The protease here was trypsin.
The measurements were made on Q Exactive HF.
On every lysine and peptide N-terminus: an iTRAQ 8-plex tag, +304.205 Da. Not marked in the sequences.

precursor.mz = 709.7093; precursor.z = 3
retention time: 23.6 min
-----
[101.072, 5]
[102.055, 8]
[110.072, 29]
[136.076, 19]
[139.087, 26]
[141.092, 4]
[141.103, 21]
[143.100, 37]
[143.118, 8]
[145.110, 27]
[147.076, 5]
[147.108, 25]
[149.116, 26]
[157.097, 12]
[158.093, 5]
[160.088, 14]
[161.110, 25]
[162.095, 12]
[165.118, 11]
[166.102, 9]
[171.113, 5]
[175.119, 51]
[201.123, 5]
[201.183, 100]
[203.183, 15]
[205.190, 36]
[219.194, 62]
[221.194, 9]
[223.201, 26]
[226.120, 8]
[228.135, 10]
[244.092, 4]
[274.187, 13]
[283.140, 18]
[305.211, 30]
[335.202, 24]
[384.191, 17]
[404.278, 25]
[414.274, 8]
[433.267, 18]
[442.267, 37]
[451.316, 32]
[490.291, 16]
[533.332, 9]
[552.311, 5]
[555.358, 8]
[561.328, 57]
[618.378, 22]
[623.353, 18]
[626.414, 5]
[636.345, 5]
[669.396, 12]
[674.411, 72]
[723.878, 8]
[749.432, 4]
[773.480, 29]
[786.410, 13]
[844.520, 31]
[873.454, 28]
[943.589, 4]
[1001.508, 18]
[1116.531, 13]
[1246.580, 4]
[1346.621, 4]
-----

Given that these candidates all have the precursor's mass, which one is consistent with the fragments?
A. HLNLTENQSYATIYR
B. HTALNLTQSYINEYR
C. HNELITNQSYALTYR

Answer A: HLNLTENQSYATIYR.

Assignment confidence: confident, 99%
Marked peaks:
101.072	imm Q
102.055	imm E
110.072	imm H
136.076	imm Y
158.093	y1-NH3+
175.119	y1+
305.211	intact tag
335.202	b3++
414.274	a1+
433.267	b5-H2O++
442.267	b1+
552.311	y4+
555.358	b2+
623.353	y5+
669.396	b3+
786.410	y6+
873.454	y7+
1001.508	y8+